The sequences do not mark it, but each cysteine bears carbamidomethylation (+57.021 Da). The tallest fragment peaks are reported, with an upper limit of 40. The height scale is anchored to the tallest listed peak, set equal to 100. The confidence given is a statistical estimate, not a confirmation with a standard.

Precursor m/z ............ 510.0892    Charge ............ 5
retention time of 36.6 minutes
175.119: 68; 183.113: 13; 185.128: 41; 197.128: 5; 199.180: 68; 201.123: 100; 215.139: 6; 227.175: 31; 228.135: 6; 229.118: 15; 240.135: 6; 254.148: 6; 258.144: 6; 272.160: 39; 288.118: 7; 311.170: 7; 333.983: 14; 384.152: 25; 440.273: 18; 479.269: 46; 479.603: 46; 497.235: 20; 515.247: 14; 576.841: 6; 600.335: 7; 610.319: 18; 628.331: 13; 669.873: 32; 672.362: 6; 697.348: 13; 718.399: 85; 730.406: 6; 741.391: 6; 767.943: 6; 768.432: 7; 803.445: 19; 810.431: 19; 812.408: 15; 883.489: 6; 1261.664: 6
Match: ILSAEGGLSIAVPGELRGMALAHKR (prob. 90%)
Share of listed intensity explained: 81%; Observed mass: 2545.410 Da; Order taken from the database: S3-G7, L8-I10, A11-V12, G14-E15, L16-R17, G18-A22, H23-K24
Fragment ions: y1 = 175.12; int LS-H2O = 183.11; int IA = 185.13; int VP = 197.13; a2 = 199.18; int LS = 201.12; b2 = 227.18; int GGL = 228.14; int GLS-H2O = 240.14; int VPG = 254.15; int GLS = 258.14; int LSA = 272.16; int SAE = 288.12; y3 = 440.27; y13 3+ = 479.27; y13 3+ M+1 = 479.60; y10 2+ = 576.84; a7 = 600.34; b7-H2O = 610.32; b7 = 628.33; y12 2+ = 669.87; y13 2+ = 718.40; y15 2+ = 803.45; b9-H2O = 810.43; y8 = 883.49

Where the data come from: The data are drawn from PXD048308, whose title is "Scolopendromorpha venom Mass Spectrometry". Sample details: organism: Hemiscolopendra marginata; material: whole venom; extract: tryptic digest with spiked E. coli protein standards. The protein sample was treated with trypsin for digestion. Data acquired on Q Exactive HF.